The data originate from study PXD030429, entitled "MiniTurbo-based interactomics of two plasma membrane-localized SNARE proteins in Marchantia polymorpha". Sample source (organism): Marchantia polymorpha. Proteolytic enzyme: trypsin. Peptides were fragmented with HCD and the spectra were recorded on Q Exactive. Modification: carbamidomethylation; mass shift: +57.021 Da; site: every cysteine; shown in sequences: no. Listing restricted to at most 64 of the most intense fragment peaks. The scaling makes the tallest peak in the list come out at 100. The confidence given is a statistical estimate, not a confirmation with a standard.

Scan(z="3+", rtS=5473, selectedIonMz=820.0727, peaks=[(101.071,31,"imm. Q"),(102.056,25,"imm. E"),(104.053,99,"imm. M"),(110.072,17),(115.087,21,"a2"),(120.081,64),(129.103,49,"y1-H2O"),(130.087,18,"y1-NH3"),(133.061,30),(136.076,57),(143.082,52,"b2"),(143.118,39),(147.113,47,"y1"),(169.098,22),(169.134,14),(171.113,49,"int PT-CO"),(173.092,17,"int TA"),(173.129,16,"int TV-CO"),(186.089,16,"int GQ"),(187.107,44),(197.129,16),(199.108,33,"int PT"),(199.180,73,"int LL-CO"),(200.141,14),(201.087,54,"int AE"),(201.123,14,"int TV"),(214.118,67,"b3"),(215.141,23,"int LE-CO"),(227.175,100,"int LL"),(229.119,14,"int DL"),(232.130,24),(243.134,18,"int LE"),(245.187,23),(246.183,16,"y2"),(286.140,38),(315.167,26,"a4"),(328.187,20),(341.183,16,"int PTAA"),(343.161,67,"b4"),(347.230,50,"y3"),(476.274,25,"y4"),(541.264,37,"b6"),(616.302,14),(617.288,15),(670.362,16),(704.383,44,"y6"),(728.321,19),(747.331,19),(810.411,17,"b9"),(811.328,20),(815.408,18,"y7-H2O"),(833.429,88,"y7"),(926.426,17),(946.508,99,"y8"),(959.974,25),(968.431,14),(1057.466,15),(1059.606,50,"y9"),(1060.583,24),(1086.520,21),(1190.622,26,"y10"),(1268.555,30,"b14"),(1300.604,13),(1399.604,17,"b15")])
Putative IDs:
1. AAAEPTPTAASDGQMLLEDLETVK [confident, 99%]
Mods: none; Formula: C104H172N26O40S; Calculated mass: 2457.1945 Da; Explained intensity: 69%; Bond coverage: 14 of 23; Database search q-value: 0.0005; Protein: mitogen-activated protein kinase kinase (AXG93_3384s1920, A0A176WF22); Position in protein: 109-132; Residues the ladder does not order: P5-T6, P7-A9, A10-Q14, D19-L20